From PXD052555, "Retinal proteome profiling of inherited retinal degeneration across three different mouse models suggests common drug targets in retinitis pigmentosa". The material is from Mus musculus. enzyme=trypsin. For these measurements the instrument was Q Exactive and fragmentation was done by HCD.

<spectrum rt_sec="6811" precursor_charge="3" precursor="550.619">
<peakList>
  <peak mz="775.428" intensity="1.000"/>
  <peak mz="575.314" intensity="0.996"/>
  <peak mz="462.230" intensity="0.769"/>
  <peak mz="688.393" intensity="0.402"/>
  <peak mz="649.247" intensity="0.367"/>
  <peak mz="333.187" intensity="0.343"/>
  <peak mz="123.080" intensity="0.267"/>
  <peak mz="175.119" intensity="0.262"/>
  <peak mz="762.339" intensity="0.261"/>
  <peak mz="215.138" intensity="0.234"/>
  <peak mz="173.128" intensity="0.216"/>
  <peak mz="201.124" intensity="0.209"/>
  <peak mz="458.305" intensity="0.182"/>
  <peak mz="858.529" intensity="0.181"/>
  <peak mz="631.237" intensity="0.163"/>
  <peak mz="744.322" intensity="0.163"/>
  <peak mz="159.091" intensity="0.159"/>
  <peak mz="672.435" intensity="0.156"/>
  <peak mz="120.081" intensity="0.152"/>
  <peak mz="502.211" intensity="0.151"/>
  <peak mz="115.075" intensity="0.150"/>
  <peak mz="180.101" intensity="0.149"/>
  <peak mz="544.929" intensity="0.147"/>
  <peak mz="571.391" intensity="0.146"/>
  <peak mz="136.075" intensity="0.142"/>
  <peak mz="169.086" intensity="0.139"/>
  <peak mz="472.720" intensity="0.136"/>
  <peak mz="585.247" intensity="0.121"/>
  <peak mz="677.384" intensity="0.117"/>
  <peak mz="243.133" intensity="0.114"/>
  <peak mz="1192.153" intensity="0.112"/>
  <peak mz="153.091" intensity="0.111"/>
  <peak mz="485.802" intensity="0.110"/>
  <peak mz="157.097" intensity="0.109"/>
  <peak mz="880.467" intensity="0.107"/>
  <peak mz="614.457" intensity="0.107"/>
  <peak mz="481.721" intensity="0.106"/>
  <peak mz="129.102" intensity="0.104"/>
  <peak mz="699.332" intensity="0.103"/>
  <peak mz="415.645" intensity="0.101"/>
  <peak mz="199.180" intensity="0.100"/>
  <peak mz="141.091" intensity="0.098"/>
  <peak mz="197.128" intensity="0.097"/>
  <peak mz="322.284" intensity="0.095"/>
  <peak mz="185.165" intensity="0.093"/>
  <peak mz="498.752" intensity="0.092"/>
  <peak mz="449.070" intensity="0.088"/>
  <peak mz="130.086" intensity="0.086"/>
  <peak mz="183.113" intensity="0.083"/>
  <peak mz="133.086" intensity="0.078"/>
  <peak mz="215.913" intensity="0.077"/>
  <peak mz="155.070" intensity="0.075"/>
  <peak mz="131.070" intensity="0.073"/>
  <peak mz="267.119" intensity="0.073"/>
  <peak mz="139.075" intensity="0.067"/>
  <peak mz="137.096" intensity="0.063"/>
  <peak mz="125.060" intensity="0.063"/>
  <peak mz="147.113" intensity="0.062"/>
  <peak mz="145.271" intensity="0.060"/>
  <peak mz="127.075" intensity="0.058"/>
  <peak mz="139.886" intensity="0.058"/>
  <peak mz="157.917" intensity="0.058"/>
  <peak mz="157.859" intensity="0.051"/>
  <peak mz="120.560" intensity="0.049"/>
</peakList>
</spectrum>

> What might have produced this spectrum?
LM[Oxidation]DGSEILSLLESAR
Confidence in the match: 0.99
Lower-ranked matches: none in contention

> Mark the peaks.
775.428 y7 | 575.314 y5 | 462.230 y4 | 688.393 y6 | 649.247 b6 | 333.187 y3 | 175.119 y1 | 762.339 b7 | 215.138 int. EI-CO | 173.128 int. LS-CO | 201.124 int. LS | 631.237 b6-H2O | 744.322 b7-H2O | 585.247 b6-CH4SO | 243.133 int. EI | 197.128 b2-CH4SO | 183.113 int. LS-H2O